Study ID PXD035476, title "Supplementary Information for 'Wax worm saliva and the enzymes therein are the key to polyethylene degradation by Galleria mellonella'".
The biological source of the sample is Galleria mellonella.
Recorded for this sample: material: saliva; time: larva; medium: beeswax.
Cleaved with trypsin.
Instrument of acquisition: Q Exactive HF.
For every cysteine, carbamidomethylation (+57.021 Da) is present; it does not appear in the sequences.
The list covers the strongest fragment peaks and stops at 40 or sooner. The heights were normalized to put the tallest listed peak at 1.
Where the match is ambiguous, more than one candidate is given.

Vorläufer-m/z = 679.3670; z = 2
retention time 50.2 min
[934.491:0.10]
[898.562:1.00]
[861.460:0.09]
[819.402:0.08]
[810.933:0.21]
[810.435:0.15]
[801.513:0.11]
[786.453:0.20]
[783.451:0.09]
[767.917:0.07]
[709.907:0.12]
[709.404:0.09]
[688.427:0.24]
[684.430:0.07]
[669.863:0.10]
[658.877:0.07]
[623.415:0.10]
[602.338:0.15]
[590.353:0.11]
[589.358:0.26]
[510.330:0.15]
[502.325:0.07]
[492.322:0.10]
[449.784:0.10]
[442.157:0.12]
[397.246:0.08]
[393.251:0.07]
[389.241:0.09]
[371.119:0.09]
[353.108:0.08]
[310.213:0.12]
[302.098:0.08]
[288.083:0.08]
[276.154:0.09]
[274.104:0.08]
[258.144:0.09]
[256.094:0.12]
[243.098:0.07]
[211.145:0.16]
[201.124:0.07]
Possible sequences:
1) ADDGTPLVSLLEK (very high)
PTMs: none; Chemical formula: C59H100N14O22; Theoretical neutral mass: 1356.7137 Da; Precursor error: +4.3 ppm; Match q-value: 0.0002
Peak annotations:
[934.491:0.10] "none"
[898.562:1.00] "y8"
[861.460:0.09] "none"
[819.402:0.08] "none"
[810.933:0.21] "none"
[810.435:0.15] "none"
[801.513:0.11] "y7"
[786.453:0.20] "none"
[783.451:0.09] "none"
[767.917:0.07] "none"
[709.907:0.12] "none"
[709.404:0.09] "none"
[688.427:0.24] "y6"
[684.430:0.07] "none"
[669.863:0.10] "none"
[658.877:0.07] "none"
[623.415:0.10] "PLVSLL internal"
[602.338:0.15] "none"
[590.353:0.11] "none"
[589.358:0.26] "y5"
[510.330:0.15] "PLVSL internal"
[502.325:0.07] "y4"
[492.322:0.10] "none"
[449.784:0.10] "y8^2"
[442.157:0.12] "b5-18"
[397.246:0.08] "PLVS internal"
[393.251:0.07] "none"
[389.241:0.09] "y3"
[371.119:0.09] "none"
[353.108:0.08] "none"
[310.213:0.12] "PLV internal"
[302.098:0.08] "b3"
[288.083:0.08] "DDG internal"
[276.154:0.09] "y2"
[274.104:0.08] "a3"
[258.144:0.09] "y2-18"
[256.094:0.12] "none"
[243.098:0.07] "none"
[211.145:0.16] "PL internal"
[201.124:0.07] "SL internal"